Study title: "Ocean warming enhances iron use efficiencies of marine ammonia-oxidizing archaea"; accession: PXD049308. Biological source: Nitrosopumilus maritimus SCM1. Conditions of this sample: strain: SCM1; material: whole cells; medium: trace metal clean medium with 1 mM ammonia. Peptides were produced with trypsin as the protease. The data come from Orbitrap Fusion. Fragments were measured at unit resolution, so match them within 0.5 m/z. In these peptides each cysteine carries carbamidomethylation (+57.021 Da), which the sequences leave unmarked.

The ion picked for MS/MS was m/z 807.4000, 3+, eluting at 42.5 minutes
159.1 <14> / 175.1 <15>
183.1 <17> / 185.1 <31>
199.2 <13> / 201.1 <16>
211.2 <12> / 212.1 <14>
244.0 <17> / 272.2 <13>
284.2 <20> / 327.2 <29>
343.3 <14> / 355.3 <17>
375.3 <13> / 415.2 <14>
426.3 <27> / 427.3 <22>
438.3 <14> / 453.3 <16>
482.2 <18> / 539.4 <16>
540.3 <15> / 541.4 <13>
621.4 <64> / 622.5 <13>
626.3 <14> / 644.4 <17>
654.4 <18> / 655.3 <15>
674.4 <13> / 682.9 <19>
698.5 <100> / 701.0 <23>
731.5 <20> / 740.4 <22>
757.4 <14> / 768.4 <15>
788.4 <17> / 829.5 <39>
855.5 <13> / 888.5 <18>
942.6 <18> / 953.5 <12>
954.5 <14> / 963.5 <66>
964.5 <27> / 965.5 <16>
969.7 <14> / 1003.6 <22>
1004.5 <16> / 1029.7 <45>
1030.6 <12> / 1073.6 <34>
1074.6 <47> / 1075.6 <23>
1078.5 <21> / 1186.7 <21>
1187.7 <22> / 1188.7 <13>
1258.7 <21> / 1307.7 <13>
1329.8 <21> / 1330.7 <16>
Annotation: 175.1 -> y1 | 621.4 -> y5 | 963.5 -> y8 | 482.2 -> y8^2+ | 1078.5 -> y9 | 1307.7 -> y11 | 453.3 -> b5-H2O | 654.4 -> y11^2+ or b7-NH3 | 1073.6 -> y19-H2O^2+ or b20^2+ | 622.5 -> y5 13C | 964.5 -> y8 13C
Peptide call: AANTISLLDDVTQDPNMPSYVR (about even)